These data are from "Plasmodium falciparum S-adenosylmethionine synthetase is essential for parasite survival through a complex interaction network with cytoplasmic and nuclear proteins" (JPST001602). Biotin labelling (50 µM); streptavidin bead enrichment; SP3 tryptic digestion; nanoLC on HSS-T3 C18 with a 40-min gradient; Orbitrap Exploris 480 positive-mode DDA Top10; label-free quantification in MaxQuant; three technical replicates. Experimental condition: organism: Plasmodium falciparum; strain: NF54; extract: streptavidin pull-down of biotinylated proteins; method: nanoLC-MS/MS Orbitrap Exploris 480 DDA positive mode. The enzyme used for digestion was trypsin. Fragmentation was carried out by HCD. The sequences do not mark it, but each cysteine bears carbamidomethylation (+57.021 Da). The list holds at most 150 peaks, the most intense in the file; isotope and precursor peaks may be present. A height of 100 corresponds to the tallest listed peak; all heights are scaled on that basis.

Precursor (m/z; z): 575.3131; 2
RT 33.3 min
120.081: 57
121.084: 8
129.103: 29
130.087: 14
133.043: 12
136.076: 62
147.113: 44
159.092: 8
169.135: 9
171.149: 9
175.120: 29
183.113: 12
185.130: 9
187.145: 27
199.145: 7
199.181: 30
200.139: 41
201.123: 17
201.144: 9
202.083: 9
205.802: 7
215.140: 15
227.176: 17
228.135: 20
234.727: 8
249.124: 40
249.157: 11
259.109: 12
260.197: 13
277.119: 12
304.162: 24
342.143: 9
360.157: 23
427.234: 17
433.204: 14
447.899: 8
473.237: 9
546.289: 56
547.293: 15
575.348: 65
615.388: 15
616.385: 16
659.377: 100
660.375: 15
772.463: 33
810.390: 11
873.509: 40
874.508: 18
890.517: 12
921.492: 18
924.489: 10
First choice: EFTIILEER (0.99)
Mods: none; Precursor error: +3.4 ppm; Matched intensity: 53%; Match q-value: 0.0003; Order not shown by the fragments: E1-F2
Peak annotations: 120.081 is F immonium, 121.084 is F immonium iso1, 175.120 is y1, 187.145 is internal TI-28, 199.181 is internal II-28, 215.140 is internal TI, 227.176 is internal II, 249.124 is a2, 259.109 is b2-18, 277.119 is b2, 304.162 is y2, 360.157 is b3-18, 433.204 is y3, 473.237 is b4-18, 546.289 is y4, 547.293 is y4 iso1, 659.377 is y5, 660.375 is y5 iso1, 772.463 is y6, 873.509 is y7, 874.508 is y7 iso1